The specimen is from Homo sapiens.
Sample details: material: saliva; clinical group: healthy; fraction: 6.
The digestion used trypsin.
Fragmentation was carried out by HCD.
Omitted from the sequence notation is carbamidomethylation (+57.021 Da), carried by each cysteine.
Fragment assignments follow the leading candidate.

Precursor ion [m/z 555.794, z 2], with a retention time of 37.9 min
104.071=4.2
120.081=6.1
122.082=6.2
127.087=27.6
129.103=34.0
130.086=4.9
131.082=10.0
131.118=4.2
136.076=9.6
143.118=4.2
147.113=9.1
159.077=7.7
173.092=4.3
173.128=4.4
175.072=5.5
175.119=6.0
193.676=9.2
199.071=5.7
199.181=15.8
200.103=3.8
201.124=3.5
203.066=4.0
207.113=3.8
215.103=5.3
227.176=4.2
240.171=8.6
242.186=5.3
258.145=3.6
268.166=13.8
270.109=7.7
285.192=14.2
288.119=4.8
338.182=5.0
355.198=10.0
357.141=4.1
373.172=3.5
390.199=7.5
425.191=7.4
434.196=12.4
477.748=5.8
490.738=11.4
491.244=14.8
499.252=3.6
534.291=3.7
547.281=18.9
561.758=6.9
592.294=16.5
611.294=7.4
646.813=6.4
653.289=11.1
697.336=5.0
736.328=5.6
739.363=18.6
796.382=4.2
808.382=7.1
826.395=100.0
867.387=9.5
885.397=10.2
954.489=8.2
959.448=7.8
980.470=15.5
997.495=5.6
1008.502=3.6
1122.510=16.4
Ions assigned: y(1) (147.113); y(3) (390.199); y(4) (491.244); y(5) (592.294); y(6) (739.363); y(7) (826.395); y(8) (954.489); y(8)^2+ (477.748); b(2) (285.192); y(1)-NH3 (130.086); y(2)-H2O (258.145); y(3)-NH3 (373.172); y(7)-H2O (808.382); b(2)-NH3 (268.166); b(3)-NH3 (355.198); a(1) (129.103); prec-NH3^2+ (547.281); imm(F) (120.081)
Match: [+43.0058]-IKSFTTNEK 98%
Chemical formula: C48H79N13O17; Calculated monoisotopic mass: 1109.5717 Da; Intensity explained: 47%; Bonds covered: 7 of 8; Source protein: Tripartite motif-containing protein 29 (TRIM29, Q14134); Position in protein: 299-307; Organism: Homo sapiens; Order taken from the database: N7-E8